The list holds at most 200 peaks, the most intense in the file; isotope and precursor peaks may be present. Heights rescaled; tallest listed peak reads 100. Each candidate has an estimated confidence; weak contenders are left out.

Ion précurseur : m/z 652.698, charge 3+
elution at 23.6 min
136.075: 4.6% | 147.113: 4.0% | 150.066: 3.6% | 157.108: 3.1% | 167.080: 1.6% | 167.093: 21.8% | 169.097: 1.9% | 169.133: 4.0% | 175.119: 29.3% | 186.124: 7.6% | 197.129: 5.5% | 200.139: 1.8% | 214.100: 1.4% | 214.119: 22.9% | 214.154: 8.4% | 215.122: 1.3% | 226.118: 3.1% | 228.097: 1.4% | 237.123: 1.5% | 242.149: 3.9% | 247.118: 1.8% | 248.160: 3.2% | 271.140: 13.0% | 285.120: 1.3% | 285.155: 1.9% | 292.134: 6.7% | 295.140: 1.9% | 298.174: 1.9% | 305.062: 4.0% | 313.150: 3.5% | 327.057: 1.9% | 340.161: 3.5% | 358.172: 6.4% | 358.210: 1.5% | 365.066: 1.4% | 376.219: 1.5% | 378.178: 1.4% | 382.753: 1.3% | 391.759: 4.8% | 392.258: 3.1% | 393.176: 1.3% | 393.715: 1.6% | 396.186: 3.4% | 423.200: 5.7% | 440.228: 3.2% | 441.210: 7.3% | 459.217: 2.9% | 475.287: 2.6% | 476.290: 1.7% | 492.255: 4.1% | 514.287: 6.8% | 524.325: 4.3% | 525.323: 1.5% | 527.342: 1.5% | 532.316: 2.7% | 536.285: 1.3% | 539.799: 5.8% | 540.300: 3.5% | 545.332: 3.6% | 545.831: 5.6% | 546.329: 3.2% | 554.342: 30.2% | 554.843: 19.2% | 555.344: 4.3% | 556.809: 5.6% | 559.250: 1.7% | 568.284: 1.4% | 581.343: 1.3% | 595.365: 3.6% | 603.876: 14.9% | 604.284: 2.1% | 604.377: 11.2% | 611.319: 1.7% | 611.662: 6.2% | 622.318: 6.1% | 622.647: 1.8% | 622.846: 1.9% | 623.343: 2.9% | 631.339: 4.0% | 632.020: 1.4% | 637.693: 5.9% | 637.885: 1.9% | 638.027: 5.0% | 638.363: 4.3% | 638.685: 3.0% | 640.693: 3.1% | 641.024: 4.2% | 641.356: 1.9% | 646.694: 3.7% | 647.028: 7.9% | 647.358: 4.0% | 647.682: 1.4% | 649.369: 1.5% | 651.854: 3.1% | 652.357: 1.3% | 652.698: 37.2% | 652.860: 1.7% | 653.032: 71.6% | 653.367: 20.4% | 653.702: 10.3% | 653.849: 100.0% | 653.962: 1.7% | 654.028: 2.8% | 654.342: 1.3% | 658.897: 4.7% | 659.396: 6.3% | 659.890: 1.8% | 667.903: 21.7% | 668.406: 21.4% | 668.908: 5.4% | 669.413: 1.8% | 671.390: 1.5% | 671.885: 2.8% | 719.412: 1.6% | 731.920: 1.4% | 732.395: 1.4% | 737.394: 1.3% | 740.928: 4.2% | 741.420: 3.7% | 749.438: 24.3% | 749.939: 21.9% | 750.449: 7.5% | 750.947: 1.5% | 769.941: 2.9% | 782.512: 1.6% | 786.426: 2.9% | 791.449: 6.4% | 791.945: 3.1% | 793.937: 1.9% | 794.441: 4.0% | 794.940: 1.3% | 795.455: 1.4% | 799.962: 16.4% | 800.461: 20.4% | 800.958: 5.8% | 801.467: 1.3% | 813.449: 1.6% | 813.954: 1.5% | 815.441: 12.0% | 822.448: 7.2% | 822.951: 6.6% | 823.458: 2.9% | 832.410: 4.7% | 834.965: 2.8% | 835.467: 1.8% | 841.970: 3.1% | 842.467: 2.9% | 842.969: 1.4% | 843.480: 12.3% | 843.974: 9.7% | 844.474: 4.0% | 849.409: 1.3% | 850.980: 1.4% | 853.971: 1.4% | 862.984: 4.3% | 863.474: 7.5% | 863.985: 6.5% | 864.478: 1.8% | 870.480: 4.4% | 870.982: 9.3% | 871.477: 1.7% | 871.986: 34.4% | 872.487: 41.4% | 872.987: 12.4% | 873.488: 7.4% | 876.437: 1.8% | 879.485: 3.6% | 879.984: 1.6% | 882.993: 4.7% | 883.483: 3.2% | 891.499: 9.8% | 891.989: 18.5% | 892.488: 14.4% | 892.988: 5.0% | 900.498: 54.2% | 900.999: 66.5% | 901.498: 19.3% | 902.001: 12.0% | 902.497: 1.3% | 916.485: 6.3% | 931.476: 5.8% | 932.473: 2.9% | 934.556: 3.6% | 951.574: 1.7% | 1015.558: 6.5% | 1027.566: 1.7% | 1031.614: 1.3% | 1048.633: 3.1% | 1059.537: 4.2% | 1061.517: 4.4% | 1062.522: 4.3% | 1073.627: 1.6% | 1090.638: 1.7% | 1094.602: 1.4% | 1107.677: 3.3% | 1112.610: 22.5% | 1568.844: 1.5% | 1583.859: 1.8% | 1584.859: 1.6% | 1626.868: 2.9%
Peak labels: 175.119 y1+, 527.342 y4+, 782.512 y6+, 391.759 y6++, 1107.677 y9+, 554.342 y9++, 603.876 y10++, 667.903 y11++, 749.438 y12++, 799.962 y13++, 843.480 y14++, 871.986 y15++, 900.498 y16++, 214.119 b2+, 271.140 b3+, 358.172 b4+, 459.217 b5+, 849.409 b8+, 157.108 y1-H2O+, 1090.638 y9-NH3+, 545.332 y9-H2O++, 545.831 y9-NH3++, 595.365 y10-NH3++, 658.897 y11-H2O++, 659.396 y11-NH3++, 740.928 y12-NH3++, 791.449 y13-NH3++, 834.965 y14-NH3++, 862.984 y15-H2O++, 863.474 y15-NH3++, 891.989 y16-NH3++, 340.161 b4-H2O+, 441.210 b5-H2O+, 186.124 a2+, 646.694 precursor-H2O+++, 647.028 precursor-NH3+++, 652.698 precursor+++, 169.133 int(VP-CO), 197.129 int(VP), 393.176 int(TYQ), 581.343 int(PVEVR), 136.075 immonium Y, 215.122 b2+ isotope, 392.258 y6++ isotope, 546.329 y9-NH3++ isotope, 554.843 y9++ isotope, 555.344 y9++ 2nd isotope, 604.377 y10++ isotope, 647.358 precursor-NH3+++ isotope, 653.032 precursor+++ isotope, 653.367 precursor+++ 2nd isotope, 653.702 precursor+++ 3rd isotope, 668.406 y11++ isotope, 668.908 y11++ 2nd isotope, 669.413 y11++ 3rd isotope, 749.939 y12++ isotope, 791.945 y13-NH3++ isotope, 800.461 y13++ isotope, 800.958 y13++ 2nd isotope, 835.467 y14-NH3++ isotope, 843.974 y14++ isotope, 844.474 y14++ 2nd isotope, 872.487 y15++ isotope, 872.987 y15++ 2nd isotope, 873.488 y15++ 3rd isotope, 892.488 y16-NH3++ isotope, 892.988 y16-NH3++ 2nd isotope, 900.999 y16++ isotope, 901.498 y16++ 2nd isotope, 902.001 y16++ 3rd isotope
Proposed sequence: (cam)-VGGSTYQVPVEVRPVRR - probable
Modified residues: carbamidomethylation on the N-terminus; Monoisotopic mass: 1955.0701 Da; Backbone bonds with an ion: 11 of 16; Neutral mass: 1955.072 Da; Residues the ladder does not order: P9-E11, V12-R13, P14-R16

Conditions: Experimental condition: method: data-dependent acquisition. Enzymatic digestion was performed using trypsin. Peptide fragmentation: HCD.